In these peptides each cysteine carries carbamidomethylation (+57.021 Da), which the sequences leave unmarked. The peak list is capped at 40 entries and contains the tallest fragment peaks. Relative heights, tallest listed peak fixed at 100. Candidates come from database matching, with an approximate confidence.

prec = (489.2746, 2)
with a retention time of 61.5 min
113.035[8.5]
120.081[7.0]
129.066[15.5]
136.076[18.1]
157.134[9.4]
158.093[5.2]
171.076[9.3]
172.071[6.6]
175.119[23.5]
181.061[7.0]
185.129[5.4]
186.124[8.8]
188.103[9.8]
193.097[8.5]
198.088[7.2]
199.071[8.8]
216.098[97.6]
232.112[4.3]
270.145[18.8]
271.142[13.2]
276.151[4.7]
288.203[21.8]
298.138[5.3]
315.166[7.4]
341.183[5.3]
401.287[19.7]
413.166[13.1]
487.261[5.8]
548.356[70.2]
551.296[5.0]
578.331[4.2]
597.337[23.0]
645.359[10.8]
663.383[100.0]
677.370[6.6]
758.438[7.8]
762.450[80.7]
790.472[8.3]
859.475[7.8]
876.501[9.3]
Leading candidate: TNVDFLLR (firm)
Modified residues: none; Formula: C44H72N12O13; Calculated mass: 976.5342 Da; Matched intensity: 70%; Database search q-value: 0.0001; From protein: Methylcrotonoyl-CoA carboxylase subunit alpha, mitochondrial (Mccc1, Q5I0C3); Location: 461-468; Organism: Rattus norvegicus; Measured neutral mass: 976.535 Da
What each peak is:
113.035[8.5] = ?
120.081[7.0] = immonium F
129.066[15.5] = ?
136.076[18.1] = ?
157.134[9.4] = ?
158.093[5.2] = y1-NH3
171.076[9.3] = ?
172.071[6.6] = ?
175.119[23.5] = y1
181.061[7.0] = ?
185.129[5.4] = ?
186.124[8.8] = ?
188.103[9.8] = a2
193.097[8.5] = ?
198.088[7.2] = b2-H2O
199.071[8.8] = b2-NH3
216.098[97.6] = b2
232.112[4.3] = ?
270.145[18.8] = ?
271.142[13.2] = ?
276.151[4.7] = ?
288.203[21.8] = y2
298.138[5.3] = b3-NH3
315.166[7.4] = b3
341.183[5.3] = ?
401.287[19.7] = y3
413.166[13.1] = b4-NH3
487.261[5.8] = ?
548.356[70.2] = y4
551.296[5.0] = ?
578.331[4.2] = ?
597.337[23.0] = ?
645.359[10.8] = ?
663.383[100.0] = y5
677.370[6.6] = ?
758.438[7.8] = ?
762.450[80.7] = y6
790.472[8.3] = ?
859.475[7.8] = y7-NH3
876.501[9.3] = y7

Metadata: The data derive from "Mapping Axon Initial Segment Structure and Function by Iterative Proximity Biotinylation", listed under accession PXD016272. This one is from Rattus norvegicus. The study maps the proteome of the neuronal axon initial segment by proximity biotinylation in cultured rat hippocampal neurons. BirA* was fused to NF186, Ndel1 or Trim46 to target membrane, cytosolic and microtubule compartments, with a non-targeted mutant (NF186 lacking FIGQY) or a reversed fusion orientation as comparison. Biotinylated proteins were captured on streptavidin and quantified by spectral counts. Sample conditions: strain: Sprague-Dawley; material: primary hippocampal neurons; extract: streptavidin pull-down of biotinylated proteins. Cleavage enzyme: trypsin. The technique used to fragment the peptides was HCD.